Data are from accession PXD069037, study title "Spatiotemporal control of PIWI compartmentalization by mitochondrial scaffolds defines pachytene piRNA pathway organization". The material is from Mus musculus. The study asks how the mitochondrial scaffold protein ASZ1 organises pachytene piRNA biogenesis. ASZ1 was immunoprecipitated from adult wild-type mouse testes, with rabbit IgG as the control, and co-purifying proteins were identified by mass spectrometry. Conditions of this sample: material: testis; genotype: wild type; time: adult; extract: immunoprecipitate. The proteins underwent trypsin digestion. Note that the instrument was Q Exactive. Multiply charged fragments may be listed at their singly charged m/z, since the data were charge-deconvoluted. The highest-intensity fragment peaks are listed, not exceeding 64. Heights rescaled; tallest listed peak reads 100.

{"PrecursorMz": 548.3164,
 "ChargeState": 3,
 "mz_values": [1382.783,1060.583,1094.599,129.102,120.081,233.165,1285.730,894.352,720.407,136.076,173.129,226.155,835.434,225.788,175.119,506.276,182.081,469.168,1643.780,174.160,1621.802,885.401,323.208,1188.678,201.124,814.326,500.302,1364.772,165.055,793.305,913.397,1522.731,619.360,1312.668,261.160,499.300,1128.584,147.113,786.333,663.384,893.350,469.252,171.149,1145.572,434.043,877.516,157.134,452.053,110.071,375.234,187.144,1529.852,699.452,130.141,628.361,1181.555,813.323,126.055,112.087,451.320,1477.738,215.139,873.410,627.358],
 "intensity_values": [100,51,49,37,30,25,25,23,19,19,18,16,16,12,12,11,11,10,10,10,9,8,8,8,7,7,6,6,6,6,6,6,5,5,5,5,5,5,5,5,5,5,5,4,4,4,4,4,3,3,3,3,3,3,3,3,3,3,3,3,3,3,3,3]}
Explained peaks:
mz,ion
175.119,y1 +R
375.234,y3 +IS
506.276,y4 +M
619.360,y5 +L
720.407,y6 +T
835.434,y7 +D
1060.583,y9 +PK
1188.678,y10 +K
1285.730,y11 +P
1382.783,y12 +P
1529.852,y13 +F
261.160,b2 +IF
663.384,b6-NH3
1364.772,b12-NH3
233.165,a2
173.129,int IS-CO
187.144,int TL-CO
201.124,int IS
215.139,int TL
226.155,int PK
323.208,int PPK
112.087,Imm-R-NH3
120.081,Imm-F
Possible peptides:
1. IFPPKPKDTLMISR (likely)
2. LFPPKPKDTLMISR (long shot)
These differ only by I and L, which have the same mass.